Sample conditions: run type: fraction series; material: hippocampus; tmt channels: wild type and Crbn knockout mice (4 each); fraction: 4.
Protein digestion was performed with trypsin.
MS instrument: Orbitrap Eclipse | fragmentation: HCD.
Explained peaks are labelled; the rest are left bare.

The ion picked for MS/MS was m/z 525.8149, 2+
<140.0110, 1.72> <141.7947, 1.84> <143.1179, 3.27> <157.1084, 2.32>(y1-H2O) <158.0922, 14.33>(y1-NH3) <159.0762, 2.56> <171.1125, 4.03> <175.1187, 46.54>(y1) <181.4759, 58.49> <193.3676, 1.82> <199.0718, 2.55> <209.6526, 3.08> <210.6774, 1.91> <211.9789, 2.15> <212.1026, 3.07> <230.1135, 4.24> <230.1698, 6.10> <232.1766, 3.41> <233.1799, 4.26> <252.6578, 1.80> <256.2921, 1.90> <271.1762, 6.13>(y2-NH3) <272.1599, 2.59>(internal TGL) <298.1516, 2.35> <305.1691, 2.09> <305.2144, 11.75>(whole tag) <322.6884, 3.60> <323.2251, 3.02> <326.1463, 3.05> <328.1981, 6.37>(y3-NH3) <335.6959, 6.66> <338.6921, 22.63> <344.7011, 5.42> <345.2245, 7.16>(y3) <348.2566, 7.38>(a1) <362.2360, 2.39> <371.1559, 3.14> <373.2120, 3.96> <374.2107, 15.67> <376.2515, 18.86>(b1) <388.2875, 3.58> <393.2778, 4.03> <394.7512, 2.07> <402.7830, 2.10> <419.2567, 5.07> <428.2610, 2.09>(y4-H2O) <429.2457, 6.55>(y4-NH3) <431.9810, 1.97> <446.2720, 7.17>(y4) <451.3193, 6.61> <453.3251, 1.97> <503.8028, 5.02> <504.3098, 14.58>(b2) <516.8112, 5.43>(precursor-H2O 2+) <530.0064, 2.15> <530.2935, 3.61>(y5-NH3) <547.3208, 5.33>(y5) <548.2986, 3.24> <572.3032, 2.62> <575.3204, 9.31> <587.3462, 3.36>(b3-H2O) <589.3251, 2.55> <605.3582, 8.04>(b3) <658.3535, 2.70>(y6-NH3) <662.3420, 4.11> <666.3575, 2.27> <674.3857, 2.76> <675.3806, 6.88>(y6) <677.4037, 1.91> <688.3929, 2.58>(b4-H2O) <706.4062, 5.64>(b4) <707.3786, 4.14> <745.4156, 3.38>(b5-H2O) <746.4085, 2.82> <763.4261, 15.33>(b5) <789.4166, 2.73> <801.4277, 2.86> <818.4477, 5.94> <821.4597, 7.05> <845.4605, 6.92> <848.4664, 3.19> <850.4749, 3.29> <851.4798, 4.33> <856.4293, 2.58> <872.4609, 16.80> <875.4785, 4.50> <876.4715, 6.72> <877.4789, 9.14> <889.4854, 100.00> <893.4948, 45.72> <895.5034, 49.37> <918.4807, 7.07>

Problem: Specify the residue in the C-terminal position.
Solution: R = arginine.

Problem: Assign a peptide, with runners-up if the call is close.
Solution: {"[+304.2071]-AQTTGLR": "confident, 99%"}